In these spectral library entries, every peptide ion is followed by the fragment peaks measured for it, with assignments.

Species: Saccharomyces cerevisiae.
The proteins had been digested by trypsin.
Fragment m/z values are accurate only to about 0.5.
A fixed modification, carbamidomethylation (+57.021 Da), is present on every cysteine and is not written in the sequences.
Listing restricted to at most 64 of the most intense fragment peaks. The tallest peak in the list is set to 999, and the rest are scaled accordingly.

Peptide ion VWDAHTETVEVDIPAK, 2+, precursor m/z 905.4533
297.2 90 y3-18
315.2 999 y3
381.2 80
385.3 88
425.2 119
428.3 308 y4
430.3 158
472.3 106 b4
504.3 92
508.3 56
520.8 60
529.2 90
543.4 118 y5
544.4 89
546.3 88
556.3 79
558.2 67
569.3 92
581.3 304 a5
584.8 232 b10^2
599.3 117
609.3 98
609.3 390 b5
611.3 52
638.4 75
642.8 71
643.4 130
644.4 72
670.4 88
697.4 86
705.4 333 y13^2
706.4 93
710.4 211 b6
745.4 59
762.9 126 y14^2
763.4 224
771.5 67 y7
791.4 243
793.4 89
839.4 101 b7
839.4 88
839.9 132
842.4 135
855.5 94
856.5 222
868.5 69
888.0 122
896.5 64 p-18^2
897.0 357
897.4 128
897.5 380
898.0 81
907.5 402
908.5 67
913.5 96
982.5 92
1098.5 158
1098.5 93
1102.0 334
1103.1 85
1103.6 60
1202.7 82
1383.7 63
1547.7 59
Assignment confidence: 0.99

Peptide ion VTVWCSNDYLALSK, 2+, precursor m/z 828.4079
201.2 75 b2
202.2 66
234.2 122 y2
264.2 74
282.2 673 b3-18
300.2 215 b3
332.1 128
343.2 93
347.2 127
347.3 272 y3
348.2 124
348.3 74
387.2 69
387.3 75
418.3 329 y4
418.3 80
419.3 187
458.3 97 a4
486.3 392 b4
487.3 81 b4 isotope
487.3 68
488.3 78
530.2 66
531.4 313 y5
547.8 83
586.3 131
595.2 68
618.3 142 a5
628.3 110 b5-18
640.2 151
646.3 453 b5
661.8 69
670.3 166
670.8 100
678.9 999 y11^2
679.4 539
679.9 162
694.5 224 y6
695.5 140
696.5 95
712.7 99
728.4 299 y12^2
728.9 67
729.4 198
753.3 124
769.9 75 y13-18^2
775.4 89
778.9 187 y13^2
779.4 98
810.5 89
819.4 92
819.9 101
820.4 96
824.4 81
830.4 139 b7-17
923.5 83 y8
924.5 103
962.4 83 b8
963.4 73
1010.5 576 y9
1011.6 122 y9 isotope
1170.6 321 y10
1171.6 67 y10 isotope
1171.6 76
Assignment confidence: 0.99

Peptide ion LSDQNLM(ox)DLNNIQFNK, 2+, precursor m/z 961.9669
261.2 571 y2
323.1 102
408.2 166
408.3 199 y3
410.3 191
416.2 250 a4
425.3 117
444.3 206 b4
455.2 142
518.3 166 y4-18
531.3 204
536.3 999 y4
537.3 115 y4 isotope
537.3 299
538.3 190
541.3 204 b5-17
558.3 696 b5
602.3 124
612.4 135
625.3 104
628.4 224
671.4 248 b6
672.4 286
688.3 151
716.4 148
733.3 140
747.4 135
748.4 146
763.4 210 y6
801.4 150 b7-17
805.4 133
814.4 153
818.4 224 b7
843.1 164
844.4 157
846.4 122
874.4 162
877.4 122 y7
881.0 135
896.5 137
897.4 106
906.5 122
921.5 222
929.0 168
930.0 337
931.0 106
933.4 180 b8
945.0 109
945.5 142
953.0 175
953.0 248 p-18^2
953.5 806
954.0 354
964.0 115
964.0 117
1012.5 129
1013.5 128
1032.6 120
1047.5 120
1063.5 129
1105.6 119 y9
1160.6 139 b10
1252.6 253 y10
1388.7 160
Assignment confidence: 0.99

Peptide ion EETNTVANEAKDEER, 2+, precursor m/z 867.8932
259.1 221 b2
298.1 138
304.2 233 y2
305.2 227
324.2 108
342.2 104 b3-18
360.2 85 b3
428.2 168
430.2 132
495.2 144
495.2 210
514.2 91
522.8 159
530.2 93 y4-18
547.3 165 a5
548.3 210 y4
557.3 199 b5-18
573.3 100
578.3 225
595.3 138
622.3 201
628.3 119
629.3 110
632.3 140
638.3 199
639.3 117
646.4 114 a6
656.3 462 b6-18
657.3 146
658.3 83
660.4 140
671.3 142
690.4 136
701.4 117
702.4 138
717.4 142
728.4 110 b7-17
738.9 588 y13^2
739.4 172
739.9 125
742.3 100
800.9 180
809.4 142
841.9 174
844.1 129
845.7 136
849.9 212
850.9 295
858.9 999 p-18^2
859.4 634
859.9 439
859.9 721
860.4 100
865.1 108
869.9 206
876.4 138 y7
944.4 117
990.5 314 y8
992.5 142
1025.5 106
1045.5 81
1061.5 172 y9
1062.5 361
1063.5 104
Assignment confidence: 0.99